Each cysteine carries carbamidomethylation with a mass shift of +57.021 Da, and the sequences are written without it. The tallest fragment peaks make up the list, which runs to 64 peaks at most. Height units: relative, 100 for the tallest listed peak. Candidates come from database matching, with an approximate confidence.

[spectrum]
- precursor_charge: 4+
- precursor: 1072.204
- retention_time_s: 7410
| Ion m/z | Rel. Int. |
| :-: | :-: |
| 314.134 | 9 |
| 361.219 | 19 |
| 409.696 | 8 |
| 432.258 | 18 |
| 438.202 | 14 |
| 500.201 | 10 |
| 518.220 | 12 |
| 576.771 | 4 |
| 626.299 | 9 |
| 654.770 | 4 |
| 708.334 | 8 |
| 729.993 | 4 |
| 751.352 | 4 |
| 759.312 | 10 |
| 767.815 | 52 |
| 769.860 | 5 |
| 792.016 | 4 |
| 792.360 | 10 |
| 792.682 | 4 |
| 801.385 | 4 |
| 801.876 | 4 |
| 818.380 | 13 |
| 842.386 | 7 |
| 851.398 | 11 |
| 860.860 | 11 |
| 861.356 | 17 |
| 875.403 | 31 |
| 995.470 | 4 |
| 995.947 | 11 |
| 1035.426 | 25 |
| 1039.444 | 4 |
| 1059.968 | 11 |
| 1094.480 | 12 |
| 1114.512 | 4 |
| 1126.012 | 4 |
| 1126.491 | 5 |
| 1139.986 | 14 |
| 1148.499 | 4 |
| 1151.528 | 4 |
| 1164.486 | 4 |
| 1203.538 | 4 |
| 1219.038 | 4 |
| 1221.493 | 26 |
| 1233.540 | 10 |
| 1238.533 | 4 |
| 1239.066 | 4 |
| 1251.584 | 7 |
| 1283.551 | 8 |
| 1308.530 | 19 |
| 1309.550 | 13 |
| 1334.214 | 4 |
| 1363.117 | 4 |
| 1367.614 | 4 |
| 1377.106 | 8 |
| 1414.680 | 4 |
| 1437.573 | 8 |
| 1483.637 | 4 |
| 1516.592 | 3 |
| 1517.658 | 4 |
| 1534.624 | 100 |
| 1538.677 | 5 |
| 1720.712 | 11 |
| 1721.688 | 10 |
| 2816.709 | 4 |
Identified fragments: 314.134 [internal PES], 361.219 [y(3)], 409.696 [y(7)^2+], 432.258 [y(4)], 438.202 [y(8)^2+], 500.201 [internal PESGE], 518.220 [y(9)^2+], 654.770 [y(12)^2+], 759.312 [y(14)-NH3^2+], 767.815 [y(14)^2+], 769.860 [b(14)^2+], 818.380 [y(7)], 842.386 [b(15)-H2O^2+], 851.398 [b(15)^2+], 860.860 [y(15)^2+], 861.356 [y(15)^2+ iso1], 875.403 [y(8)], 1035.426 [y(9)], 1164.486 [y(10)], 1203.538 [b(21)^2+], 1221.493 [y(11)], 1283.551 [b(22)^2+], 1308.530 [y(12)], 1309.550 [b(12)-NH3], 1437.573 [y(13)], 1534.624 [y(14)], 1720.712 [y(15)]
Proposed peptide: WTPPQDSGGREDIVYSVTCEQCWPESGECGPCEASVR
Match probability: 90%
Modified residues: only the fixed ones | Molecular formula: C178H265N51O65S4 | Intensity explained: 69% | Species: Homo sapiens | Neutral mass: 4284.787 Da | Stretches of unproven order: W1-V14, S16-Q21, P31-E33, S35-R37

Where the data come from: This sample is of Homo sapiens origin. Sample details: strain: OVCAR5; material: exosomes from cell culture; health: epithelial ovarian cancer; method: Q Exactive LC-MS/MS. The proteins had been digested by trypsin. These are HCD spectra.